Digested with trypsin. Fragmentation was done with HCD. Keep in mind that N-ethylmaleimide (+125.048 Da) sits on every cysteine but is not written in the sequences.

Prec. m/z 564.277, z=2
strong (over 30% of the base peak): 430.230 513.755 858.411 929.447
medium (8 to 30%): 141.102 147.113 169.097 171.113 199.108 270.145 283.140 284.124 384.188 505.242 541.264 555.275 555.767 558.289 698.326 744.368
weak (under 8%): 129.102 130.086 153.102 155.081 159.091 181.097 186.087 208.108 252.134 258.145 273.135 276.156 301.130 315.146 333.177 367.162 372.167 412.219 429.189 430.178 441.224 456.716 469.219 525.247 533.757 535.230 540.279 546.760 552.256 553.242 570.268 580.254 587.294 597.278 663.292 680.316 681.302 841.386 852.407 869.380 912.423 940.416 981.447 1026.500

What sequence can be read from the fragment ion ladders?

Taking the precursor at m/z 564.277 with its charge of 2+, we get a neutral mass of 1126.539 Da.

Beginning at water plus a proton (19.018), read the y ions from the C-terminus:
y1 147.113: +128.095 = K
y2 276.156: +129.043 = E
y3 333.177: +57.021 = G
y4 430.230: +97.053 = P
y5 558.289: +128.059 = Q
y6 744.368: +186.079 = W
y7 858.411: +114.043 = N
y8 929.447: +71.036 = A
y9 1026.500: +97.053 = P
How far from the last y ion to MH+? 101.05 = T

We read the b series from the N-terminus, starting from a proton (1.007):
b2 199.108: +198.101 = possibly P + T
b3 270.145: +71.037 = A
b4 384.188: +114.043 = N
b5 570.268: +186.080 = W
b6 698.326: +128.058 = Q
b8 852.407: +154.081 = possibly G + P
b9 981.447: +129.040 = E
From the last b ion up to MH+ less water: 128.09 = K

Sequence matched: TPANWQPGEK (theoretical mass 1126.541 Da).

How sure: 99%
What each peak is: 430.230 -> y4, 513.755 -> y9 2+, 929.447 -> y8, 858.411 -> y7, 171.113 -> a2, 744.368 -> y6, 199.108 -> b2, 555.767 -> precursor-NH3 2+, 270.145 -> b3, 505.242 -> y9-NH3 2+, 555.275 -> precursor-H2O 2+, 541.264 -> y5-NH3, 169.097 -> int. PA, 283.140 -> int. PAN, 147.113 -> y1, 141.102 -> int. PA-CO, 558.289 -> y5, 384.188 -> b4, 698.326 -> b6, 284.124 -> int. PGE, 252.134 -> b3-H2O, 1026.500 -> y9, 333.177 -> y3, 540.279 -> y5-H2O, 129.102 -> y1-H2O, 597.278 -> int. PANWQ, 412.219 -> y4-H2O, 570.268 -> b5, 681.302 -> b6-NH3, 159.091 -> imm(W), 130.086 -> y1-NH3, 680.316 -> b6-H2O, 912.423 -> y8-NH3, 155.081 -> int. PG, 841.386 -> y7-NH3, 276.156 -> y2, 469.219 -> int. PANW, 258.145 -> y2-H2O, 315.146 -> int. WQ, 367.162 -> b4-NH3, 429.189 -> int. NWQ, 552.256 -> b5-H2O, 301.130 -> int. NW, 372.167 -> int. ANW, 181.097 -> b2-H2O, 186.087 -> int. AN, 553.242 -> b5-NH3, 981.447 -> b9, 273.135 -> int. NW-CO, 852.407 -> b8, 456.716 -> y8-NH3 2+